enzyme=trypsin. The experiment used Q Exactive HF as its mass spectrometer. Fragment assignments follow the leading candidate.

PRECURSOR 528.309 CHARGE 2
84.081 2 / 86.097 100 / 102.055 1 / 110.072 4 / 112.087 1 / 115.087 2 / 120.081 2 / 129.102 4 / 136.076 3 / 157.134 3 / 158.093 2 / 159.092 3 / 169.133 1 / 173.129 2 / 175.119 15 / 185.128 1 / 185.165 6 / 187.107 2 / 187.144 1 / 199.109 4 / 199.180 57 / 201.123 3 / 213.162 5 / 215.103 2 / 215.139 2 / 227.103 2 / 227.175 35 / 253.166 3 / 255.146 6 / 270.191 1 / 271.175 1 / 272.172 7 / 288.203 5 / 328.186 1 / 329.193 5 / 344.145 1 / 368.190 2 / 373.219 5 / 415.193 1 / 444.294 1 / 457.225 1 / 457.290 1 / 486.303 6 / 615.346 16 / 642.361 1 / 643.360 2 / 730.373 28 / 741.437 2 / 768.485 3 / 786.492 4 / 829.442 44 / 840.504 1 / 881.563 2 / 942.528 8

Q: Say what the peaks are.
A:
ion	m/z
y1	175.119
y2	272.172
y3	373.219
y4	486.303
y5	615.346
y6	730.373
y7	829.442
y8	942.528
b2	227.175
y1-NH3	158.093
y2-NH3	255.146
a2	199.180
internal LV-CO	185.165
internal VD-CO	187.107
internal LT-CO	187.144
internal TP	199.109
internal LV	213.162
internal VD	215.103
internal LT	215.139
internal LVD	328.186
internal VDE	344.145
Imm-L/I	86.097
Imm-E	102.055
Imm-R-NH3	112.087

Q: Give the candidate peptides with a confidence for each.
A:
#1 ILVDELTPR (confidence 99%)

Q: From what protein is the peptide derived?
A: Signal peptidase I (RSA3_01570, A0A147FBZ2, Microbacterium testaceum), residues 70 to 78 (shared; other genes: 3).

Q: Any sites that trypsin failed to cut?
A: Zero missed sites.

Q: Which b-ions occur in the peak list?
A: b2.

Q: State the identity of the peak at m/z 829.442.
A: That peak, m/z 829.442, is y7: the last 7 residues (VDELTPR), charge 1+.